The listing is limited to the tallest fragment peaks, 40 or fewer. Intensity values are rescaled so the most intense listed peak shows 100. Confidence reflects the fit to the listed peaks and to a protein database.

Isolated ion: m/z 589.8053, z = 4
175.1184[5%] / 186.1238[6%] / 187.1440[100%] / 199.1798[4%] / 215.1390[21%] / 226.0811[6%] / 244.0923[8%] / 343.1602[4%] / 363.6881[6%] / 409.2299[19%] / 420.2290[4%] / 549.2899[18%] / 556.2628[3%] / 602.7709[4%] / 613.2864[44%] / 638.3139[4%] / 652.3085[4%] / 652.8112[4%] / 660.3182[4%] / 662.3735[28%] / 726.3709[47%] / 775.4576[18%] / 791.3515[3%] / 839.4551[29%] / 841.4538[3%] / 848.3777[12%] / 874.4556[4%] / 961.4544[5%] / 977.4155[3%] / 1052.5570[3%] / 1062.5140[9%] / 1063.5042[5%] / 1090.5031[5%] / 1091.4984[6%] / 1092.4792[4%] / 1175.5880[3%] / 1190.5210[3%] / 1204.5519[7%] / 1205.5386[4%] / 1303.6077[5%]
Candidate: TIIDKSSEMGIENVILGM(ox)PHR (confidence 99%)
Formula: C100H170N28O33S2
Theoretical neutral mass: 2355.1927 Da
Matched intensity: 81%
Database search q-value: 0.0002
Source protein: 2-oxoglutarate dehydrogenase-like, mitochondrial (Ogdhl, E9Q7L0)
Protein's organism: Mus musculus
Precursor neutral mass: 2355.192 Da
Residues whose order the peaks leave open: T1-I2, I3-E8, M9-G10, N13-V14, P19-H20
Ion assignments:
y1	175.1184
a2	187.1440
b2	215.1390
internal EN-H2O	226.0811
internal EN	244.0923
internal ENV	343.1602
y6 2+	363.6881
y3	409.2299
y7 2+	420.2290
y5-CH4SO	549.2899
y4	556.2628
y5	613.2864
b12 2+	652.8112
y6-CH4SO	662.3735
y6	726.3709
y7-CH4SO	775.4576
y7	839.4551
b8	874.4556
y9	1052.5570
b10	1062.5140
b11	1175.5880

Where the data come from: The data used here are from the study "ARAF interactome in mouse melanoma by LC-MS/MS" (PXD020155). Derived from Mus musculus. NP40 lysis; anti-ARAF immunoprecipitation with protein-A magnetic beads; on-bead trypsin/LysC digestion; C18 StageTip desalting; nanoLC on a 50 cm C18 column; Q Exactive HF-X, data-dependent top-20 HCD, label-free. Conditions of this sample: strain: NRAS-mutated mouse melanoma cells; material: cultured melanoma cells; medium: HAM F-12 with 10% fetal bovine serum; extract: anti-ARAF immunoprecipitation, on-bead tryptic digest. The peptides result from digestion with trypsin. Acquisition details: instrument Q Exactive HF-X, fragmentation HCD.